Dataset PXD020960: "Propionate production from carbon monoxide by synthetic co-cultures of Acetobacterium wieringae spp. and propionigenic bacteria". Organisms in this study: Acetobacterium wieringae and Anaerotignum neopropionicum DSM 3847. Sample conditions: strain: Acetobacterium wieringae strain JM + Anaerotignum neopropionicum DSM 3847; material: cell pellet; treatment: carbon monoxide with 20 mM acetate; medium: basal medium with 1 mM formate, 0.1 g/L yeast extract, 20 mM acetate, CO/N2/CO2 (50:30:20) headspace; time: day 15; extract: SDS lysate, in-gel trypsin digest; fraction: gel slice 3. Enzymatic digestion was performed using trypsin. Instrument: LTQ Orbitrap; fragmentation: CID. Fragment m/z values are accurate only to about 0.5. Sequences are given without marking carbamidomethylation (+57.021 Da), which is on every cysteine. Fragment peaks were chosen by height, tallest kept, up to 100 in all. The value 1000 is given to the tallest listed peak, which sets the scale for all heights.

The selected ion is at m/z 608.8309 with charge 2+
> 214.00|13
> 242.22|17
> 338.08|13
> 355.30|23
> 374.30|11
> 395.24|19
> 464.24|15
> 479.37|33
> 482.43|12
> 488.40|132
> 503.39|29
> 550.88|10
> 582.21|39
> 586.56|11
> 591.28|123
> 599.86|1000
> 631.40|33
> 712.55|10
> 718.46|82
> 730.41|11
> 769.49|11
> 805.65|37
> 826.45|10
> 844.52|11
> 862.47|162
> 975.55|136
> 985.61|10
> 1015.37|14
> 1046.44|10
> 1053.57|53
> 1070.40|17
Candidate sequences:
  QILGSSQEQVK (99%)
Chemical formula: C51H89N15O19; Theoretical neutral mass: 1215.6459 Da; Error: +1.1 ppm; From protein: Uncharacterized protein (FXB42_06715, A0A5D0WQP5); Location: 201-211; Observed mass: 1215.647 Da
Peak identities: 242.22 [b2], 355.30 [b3], 374.30 [y3], 395.24 [b4-NH3], 479.37 [y9-H2O^2], 488.40 [y9^2], 503.39 [y4], 599.86 [precursor-H2O^2], 631.40 [y5], 718.46 [y6], 805.65 [y7], 862.47 [y8], 975.55 [y9], 1053.57 [b10-NH3]